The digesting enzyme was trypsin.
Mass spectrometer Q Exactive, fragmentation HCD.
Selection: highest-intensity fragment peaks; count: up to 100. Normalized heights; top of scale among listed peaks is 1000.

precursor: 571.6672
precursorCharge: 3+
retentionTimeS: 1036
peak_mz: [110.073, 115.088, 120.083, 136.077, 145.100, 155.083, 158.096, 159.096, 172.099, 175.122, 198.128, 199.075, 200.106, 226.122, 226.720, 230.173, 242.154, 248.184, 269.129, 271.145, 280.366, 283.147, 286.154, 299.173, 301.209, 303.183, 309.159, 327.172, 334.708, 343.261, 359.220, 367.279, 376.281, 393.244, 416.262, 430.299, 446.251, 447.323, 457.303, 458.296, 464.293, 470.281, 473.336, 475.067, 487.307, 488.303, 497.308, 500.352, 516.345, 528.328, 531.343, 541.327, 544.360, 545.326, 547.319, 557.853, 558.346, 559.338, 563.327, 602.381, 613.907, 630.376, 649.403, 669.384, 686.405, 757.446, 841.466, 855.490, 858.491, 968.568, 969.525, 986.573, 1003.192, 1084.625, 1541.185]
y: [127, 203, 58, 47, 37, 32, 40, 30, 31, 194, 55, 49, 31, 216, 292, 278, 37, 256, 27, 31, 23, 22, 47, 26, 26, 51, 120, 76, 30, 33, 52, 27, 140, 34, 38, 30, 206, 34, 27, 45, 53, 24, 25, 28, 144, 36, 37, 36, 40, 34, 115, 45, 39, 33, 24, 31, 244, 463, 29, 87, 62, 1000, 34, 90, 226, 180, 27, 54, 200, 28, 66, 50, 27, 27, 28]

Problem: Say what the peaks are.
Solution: 158.10 is y1-NH3 | 175.12 is y1 | 198.13 is internal PQ-CO | 200.11 is internal AQ | 226.12 is internal PQ | 230.17 is intact tag | 242.15 is internal LQ | 271.15 is internal AQA | 286.15 is y2-NH3 | 303.18 is y2 | 309.16 is internal PQT-H2O | 327.17 is internal PQT | 359.22 is b1 | 446.25 is b2 | 470.28 is y4-NH3 | 487.31 is y4 | 488.30 is y4+i | 531.34 is a3 | 541.33 is b3-H2O | 558.35 is y5 | 559.34 is b3 | 602.38 is a4 | 630.38 is b4 | 669.38 is y6-NH3 | 686.41 is y6 | 757.45 is y7 | 841.47 is y8-NH3 | 855.49 is b6 | 858.49 is y8 | 969.53 is y9-NH3

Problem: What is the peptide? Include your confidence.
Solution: [+229.1629]-ESLAPQTAQAALQR (99%)

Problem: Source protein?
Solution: Zinc protease PQQL-like (At5g56730, Q9FJT9), residues 880 to 893 (not unique: other genes encoding it, 4).

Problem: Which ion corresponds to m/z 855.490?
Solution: m/z 855.490 is due to b6, that is, the first 6 residues (ESLAPQ), charge 1+.

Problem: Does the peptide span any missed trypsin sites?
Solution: No.

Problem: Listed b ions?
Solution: b1, b2, b3, b4 and b6.